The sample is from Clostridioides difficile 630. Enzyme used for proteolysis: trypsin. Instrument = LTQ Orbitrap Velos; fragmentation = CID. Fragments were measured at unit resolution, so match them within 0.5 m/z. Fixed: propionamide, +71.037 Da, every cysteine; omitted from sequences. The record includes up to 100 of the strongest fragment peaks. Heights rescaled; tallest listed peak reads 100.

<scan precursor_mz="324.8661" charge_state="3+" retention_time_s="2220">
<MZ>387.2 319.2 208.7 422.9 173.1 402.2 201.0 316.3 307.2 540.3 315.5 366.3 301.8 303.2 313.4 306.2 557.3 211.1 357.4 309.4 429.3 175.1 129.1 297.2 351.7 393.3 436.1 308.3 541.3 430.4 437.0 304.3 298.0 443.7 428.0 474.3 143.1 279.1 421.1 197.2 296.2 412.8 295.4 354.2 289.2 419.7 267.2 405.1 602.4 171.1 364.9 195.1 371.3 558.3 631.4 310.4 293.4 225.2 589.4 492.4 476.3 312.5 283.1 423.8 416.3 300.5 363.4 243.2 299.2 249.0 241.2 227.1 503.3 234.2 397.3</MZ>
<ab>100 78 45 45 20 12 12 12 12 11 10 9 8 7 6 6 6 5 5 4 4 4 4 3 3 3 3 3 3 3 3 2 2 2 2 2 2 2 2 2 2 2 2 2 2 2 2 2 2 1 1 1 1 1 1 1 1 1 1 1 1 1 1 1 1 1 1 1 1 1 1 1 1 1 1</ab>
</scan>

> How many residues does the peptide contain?
8 residues.

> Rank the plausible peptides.
KLEGEIKR
Match confidence: 0.99
Could also be: -

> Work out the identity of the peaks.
{"y1": 175.1, "y2": 303.2, "y3 2+": 208.7, "y5 2+": 301.8, "y6 2+": 366.3, "y7 2+": 422.9, "b5": 557.3, "b5 2+": 279.1, "b5-NH3": 540.3, "precursor-H2O 3+": 319.2, "b5-NH3 13C": 541.3, "b5 13C": 558.3}